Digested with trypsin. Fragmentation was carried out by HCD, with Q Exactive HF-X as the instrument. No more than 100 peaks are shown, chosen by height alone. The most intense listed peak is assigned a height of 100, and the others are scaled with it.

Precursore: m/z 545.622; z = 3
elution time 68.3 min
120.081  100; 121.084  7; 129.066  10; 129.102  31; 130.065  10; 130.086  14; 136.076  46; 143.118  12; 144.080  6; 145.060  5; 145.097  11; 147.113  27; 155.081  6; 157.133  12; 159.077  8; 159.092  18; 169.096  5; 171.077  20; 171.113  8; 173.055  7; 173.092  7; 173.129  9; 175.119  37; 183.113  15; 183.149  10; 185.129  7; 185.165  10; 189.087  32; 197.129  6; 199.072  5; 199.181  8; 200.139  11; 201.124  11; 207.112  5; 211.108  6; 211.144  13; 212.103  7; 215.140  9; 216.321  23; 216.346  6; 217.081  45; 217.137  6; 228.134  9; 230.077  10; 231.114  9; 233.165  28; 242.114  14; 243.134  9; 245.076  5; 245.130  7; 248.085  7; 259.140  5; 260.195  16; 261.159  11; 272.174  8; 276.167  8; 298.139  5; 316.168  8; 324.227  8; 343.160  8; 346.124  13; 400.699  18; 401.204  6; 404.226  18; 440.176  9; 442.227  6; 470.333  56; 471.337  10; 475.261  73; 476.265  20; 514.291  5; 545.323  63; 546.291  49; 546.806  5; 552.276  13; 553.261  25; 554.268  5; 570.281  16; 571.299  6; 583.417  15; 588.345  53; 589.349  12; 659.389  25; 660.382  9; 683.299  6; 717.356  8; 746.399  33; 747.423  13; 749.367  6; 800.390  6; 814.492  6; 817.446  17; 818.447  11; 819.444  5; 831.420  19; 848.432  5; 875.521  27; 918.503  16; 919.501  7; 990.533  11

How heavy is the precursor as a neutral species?
First m/z − 1.00728, then × 3: 1633.844 Da.

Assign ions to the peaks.
175.119  y1
276.167  y2
404.226  y3
475.261  y4
588.345  y5
659.389  y6
817.446  y8
918.503  y9
228.134  b2
343.160  b3
570.281  b5
717.356  b6
259.140  y2-NH3
211.108  b2-NH3
440.176  b4-NH3
552.276  b5-H2O
553.261  b5-NH3
800.390  b7-H2O
200.139  a2
442.227  VDNL internal
120.081  imm F
121.084  imm F 13C
476.265  y4 13C
554.268  b5-NH3 13C
589.349  y5 13C
818.447  y8 13C
819.444  y8 13C2
919.501  y9 13C

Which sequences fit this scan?
QVDNLFTASAIAQTR
Match probability: 0.99
Likely interfering peptide: TDEYLPILK (2+, m/z 546.30): y1 147.113, b2 217.081, y2 260.195, b3 346.124, y4 470.333, y5 583.417, y7 875.521